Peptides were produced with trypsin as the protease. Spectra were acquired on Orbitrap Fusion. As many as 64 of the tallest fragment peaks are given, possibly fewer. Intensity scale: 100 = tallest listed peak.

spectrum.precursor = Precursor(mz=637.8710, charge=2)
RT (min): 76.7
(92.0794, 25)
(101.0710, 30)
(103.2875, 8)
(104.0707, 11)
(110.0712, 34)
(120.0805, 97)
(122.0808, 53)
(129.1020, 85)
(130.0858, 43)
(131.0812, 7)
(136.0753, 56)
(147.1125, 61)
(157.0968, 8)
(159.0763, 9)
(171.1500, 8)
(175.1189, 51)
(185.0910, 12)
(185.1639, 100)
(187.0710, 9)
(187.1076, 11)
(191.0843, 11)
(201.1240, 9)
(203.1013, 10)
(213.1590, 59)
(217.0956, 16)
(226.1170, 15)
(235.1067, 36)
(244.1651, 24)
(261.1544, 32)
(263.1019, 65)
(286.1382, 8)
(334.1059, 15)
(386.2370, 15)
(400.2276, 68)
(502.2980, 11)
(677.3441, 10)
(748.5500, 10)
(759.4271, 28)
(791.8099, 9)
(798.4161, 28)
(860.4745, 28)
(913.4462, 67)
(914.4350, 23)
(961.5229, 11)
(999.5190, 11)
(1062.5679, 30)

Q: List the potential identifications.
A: LVTTTGSIAGINK - 0.99

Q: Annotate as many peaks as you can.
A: a2 at 185.16; y1-H2O at 129.10; y1 at 147.11; b2 at 213.16; y1-NH3 at 130.09; y2 at 261.15; y11 at 1062.57; y8 at 759.43; y9 at 860.47; y5 at 502.30; y10 at 961.52

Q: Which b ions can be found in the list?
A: b2.

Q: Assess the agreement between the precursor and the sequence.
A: Computed m/z 637.8694, giving +2.6 ppm error.